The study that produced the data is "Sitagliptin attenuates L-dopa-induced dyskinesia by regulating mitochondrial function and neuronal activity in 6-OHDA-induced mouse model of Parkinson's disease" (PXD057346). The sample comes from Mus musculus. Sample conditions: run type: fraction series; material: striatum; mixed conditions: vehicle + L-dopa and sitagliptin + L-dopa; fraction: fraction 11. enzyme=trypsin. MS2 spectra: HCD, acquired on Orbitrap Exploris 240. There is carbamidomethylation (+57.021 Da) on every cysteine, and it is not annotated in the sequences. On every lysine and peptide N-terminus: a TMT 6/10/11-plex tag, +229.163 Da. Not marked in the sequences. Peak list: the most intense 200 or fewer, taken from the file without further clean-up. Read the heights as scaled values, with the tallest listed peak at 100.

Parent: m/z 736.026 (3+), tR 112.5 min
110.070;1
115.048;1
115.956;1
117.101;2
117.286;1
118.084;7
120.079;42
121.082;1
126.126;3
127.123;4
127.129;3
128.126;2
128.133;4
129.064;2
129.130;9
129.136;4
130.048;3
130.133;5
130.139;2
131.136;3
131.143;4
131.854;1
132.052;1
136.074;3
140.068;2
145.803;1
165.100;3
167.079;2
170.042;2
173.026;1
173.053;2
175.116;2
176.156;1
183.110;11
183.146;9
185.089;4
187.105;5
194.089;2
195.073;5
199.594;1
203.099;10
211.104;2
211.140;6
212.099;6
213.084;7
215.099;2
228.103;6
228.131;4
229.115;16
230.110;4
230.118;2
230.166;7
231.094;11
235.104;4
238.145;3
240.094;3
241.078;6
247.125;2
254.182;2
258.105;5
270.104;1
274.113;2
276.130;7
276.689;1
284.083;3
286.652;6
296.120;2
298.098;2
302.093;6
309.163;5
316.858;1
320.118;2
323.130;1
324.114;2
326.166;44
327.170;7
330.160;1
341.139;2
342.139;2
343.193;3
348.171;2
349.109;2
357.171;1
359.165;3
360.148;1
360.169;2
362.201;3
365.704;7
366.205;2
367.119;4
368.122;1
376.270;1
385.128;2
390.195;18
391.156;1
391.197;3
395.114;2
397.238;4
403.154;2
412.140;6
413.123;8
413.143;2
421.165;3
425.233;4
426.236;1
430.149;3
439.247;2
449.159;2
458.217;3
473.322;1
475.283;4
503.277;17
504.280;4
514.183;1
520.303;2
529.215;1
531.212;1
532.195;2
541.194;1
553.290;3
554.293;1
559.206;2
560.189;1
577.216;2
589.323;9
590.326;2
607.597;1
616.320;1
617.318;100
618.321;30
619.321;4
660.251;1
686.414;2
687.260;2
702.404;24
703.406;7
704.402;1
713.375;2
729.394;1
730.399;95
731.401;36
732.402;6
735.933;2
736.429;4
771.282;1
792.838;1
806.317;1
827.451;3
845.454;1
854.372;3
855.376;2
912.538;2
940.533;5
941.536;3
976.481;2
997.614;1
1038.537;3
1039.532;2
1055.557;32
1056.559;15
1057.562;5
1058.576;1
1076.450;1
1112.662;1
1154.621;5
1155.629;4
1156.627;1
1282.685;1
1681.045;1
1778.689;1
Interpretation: CLNLPLDVQEGDFQTEV, 99%
Mods: only the fixed ones; Formula: C93[13C]4H153N22[15N]O33S; Calculated monoisotopic mass: 2205.0826 Da; Explained intensity: 78%; Bonds covered: 12 of 16; Neutral mass: 2205.056 Da
Marked peaks: 118.08 [y1], 120.08 [Imm-F], 121.08 [Imm-F 13C], 126.13 [reporter ion], 127.12 [reporter ion], 127.13 [reporter ion], 128.13 [reporter ion], 128.13 [reporter ion], 129.13 [reporter ion], 129.14 [reporter ion], 130.13 [reporter ion], 130.14 [reporter ion], 131.14 [reporter ion], 131.14 [reporter ion], 173.05 [internal-GD], 183.15 [internal-LP-CO], 187.11 [internal-DV-CO], 203.10 [internal-TE-CO], 211.14 [internal-LP], 212.10 [internal-QT-H2O], 213.08 [internal-TE-H2O], 215.10 [internal-DV], 228.13 [internal-LN], 229.12 [y2-H2O], 230.11 [internal-QT], 230.12 [y2-H2O 13C], 230.17 [whole tag], 231.09 [internal-TE], 240.09 [internal-QE-H2O], 247.13 [y2], 258.11 [internal-QE], 276.13 [internal-FQ], 284.08 [internal-EGD-H2O], 302.09 [internal-EGD], 320.12 [internal-GDF], 326.17 [internal-PLD], 327.17 [internal-PLD 13C], 330.16 [y3-H2O], 348.17 [y3], 357.17 [internal-VQE], 362.20 [a1], 390.20 [b1], 391.16 [internal-DFQ], 391.20 [b1 13C], 425.23 [internal-PLDV], 426.24 [internal-PLDV 13C], 430.15 [internal-QEGD], 439.25 [internal-LPLD], 449.16 [internal-EGDF], 458.22 [y4-H2O], 475.28 [a2], 503.28 [b2], 504.28 [b2 13C], 553.29 [internal-PLDVQ], 554.29 [internal-PLDVQ 13C], 589.32 [a3], 590.33 [a3 13C], 617.32 [b3], 618.32 [b3 13C], 619.32 [b3 13C2], 702.40 [a4], 703.41 [a4 13C], 713.38 [b4-NH3], 730.40 [b4], 731.40 [b4 13C], 732.40 [b4 13C2], 827.45 [b5], 912.54 [a6], 940.53 [b6], 941.54 [b6 13C], 1038.54 [b7-NH3], 1039.53 [b7-NH3 13C], 1055.56 [b7], 1056.56 [b7 13C], 1057.56 [b7 13C2], 1154.62 [b8], 1155.63 [b8 13C], 1156.63 [b8 13C2], 1282.69 [b9]